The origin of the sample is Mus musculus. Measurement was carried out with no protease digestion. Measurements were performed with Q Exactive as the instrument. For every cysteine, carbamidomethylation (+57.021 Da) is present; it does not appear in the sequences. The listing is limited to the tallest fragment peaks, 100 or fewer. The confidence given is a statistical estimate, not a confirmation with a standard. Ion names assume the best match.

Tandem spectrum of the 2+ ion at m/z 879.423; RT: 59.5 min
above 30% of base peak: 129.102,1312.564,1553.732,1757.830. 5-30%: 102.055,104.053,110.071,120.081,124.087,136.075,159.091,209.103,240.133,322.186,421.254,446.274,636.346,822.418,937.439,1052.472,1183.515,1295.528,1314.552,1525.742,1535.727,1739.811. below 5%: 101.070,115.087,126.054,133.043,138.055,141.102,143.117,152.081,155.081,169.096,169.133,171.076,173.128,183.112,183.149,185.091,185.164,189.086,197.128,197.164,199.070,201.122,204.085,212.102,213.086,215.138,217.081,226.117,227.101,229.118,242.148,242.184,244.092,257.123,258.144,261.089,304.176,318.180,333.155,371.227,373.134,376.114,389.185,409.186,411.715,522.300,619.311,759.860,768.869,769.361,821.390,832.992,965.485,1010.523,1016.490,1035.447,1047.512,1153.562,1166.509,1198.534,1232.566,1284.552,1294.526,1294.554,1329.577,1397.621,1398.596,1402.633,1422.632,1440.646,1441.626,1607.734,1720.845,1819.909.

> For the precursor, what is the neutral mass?
The m/z less the proton mass (1.00728), all multiplied by 2, is 1756.831 Da.

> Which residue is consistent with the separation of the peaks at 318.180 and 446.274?
The gap amounts to 128.094; the matching residue is lysine (K) at residue mass 128.095.

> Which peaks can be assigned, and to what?
102.06 = imm E, 104.05 = imm M, 110.07 = imm H, 159.09 = imm W, 197.13 = IT-H2O internal, 215.14 = IT internal, 240.13 = EK-H2O internal, 242.18 = KI internal, 258.14 = EK internal, 261.09 = ME internal, 318.18 = y2, 371.23 = EKI internal, 376.11 = DME internal, 389.19 = MEK internal, 411.72 = b7²⁺, 421.25 = b4, 446.27 = y3, 522.30 = b5, 619.31 = b6-NH3, 636.35 = b6, 768.87 = b13-NH3²⁺, 821.39 = y6, 822.42 = b7, 937.44 = b8, 1035.45 = b9-NH3, 1052.47 = b9, 1183.52 = b10, 1294.55 = b11-H2O, 1295.53 = b11-NH3, 1312.56 = b11, 1422.63 = b12-H2O, 1440.65 = b12, 1525.74 = a13, 1535.73 = b13-H2O, 1553.73 = b13, 1757.83 = prec

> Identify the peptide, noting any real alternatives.
  HGIITNWDDMEKIW, probability 0.99

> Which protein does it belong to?
Actin, alpha skeletal muscle (Acta1, P68134), residues 75 to 88 (shared; other genes: 4).

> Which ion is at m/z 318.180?
The ion y2 accounts for m/z 318.180: the last 2 residues (IW), charge 1+.

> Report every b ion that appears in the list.
b4, b5, b6, b7, b8, b9, b10, b11, b12 and b13.

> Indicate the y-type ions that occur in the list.
y2, y3 and y6.